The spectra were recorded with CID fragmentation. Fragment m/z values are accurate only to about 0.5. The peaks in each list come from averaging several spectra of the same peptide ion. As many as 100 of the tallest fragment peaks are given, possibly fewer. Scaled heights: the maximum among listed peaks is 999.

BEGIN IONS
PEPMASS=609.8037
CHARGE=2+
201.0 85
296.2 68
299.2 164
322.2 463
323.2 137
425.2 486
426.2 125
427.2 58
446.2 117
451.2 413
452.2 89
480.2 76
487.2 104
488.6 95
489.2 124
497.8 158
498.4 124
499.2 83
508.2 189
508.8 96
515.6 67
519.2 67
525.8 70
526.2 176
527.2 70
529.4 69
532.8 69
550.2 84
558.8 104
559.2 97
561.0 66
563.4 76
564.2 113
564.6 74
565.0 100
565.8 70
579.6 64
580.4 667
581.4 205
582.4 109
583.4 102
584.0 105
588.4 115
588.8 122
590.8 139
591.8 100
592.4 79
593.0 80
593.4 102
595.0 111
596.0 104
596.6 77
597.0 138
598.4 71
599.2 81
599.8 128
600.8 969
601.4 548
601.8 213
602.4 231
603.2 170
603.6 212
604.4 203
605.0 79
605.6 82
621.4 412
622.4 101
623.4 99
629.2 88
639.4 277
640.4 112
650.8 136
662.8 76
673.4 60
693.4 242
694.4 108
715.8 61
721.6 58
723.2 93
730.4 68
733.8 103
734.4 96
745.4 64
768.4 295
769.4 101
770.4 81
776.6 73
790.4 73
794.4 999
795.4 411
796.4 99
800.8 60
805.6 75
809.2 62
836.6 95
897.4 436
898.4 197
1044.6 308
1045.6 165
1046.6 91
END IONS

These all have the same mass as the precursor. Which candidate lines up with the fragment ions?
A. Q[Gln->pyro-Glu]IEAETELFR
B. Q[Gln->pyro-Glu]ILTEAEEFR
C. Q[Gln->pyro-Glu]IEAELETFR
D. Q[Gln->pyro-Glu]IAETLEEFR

Q[Gln->pyro-Glu]IAETLEEFR, labeled D.

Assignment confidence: 99%
Interpreted peaks:
y6 794.4
prec-H2O^2 600.8
y4 580.4
b4 425.2
y2 322.2
b8 897.4
y3 451.2
b6-H2O 621.4
y6 M+1 795.4
b9 1044.6
b7 768.4
b6 639.4
y5 693.4
y4 M+1 581.4
b8 M+1 898.4
b5-H2O 508.2
b5 526.2
b9 M+1 1045.6
y8^2 497.8
b4 M+1 426.2
b6 M+1 640.4
y5 M+1 694.4
b6-H2O M+1 622.4
b7 M+1 769.4
y3 M+1 452.2
b5 M+1 527.2
b3 296.2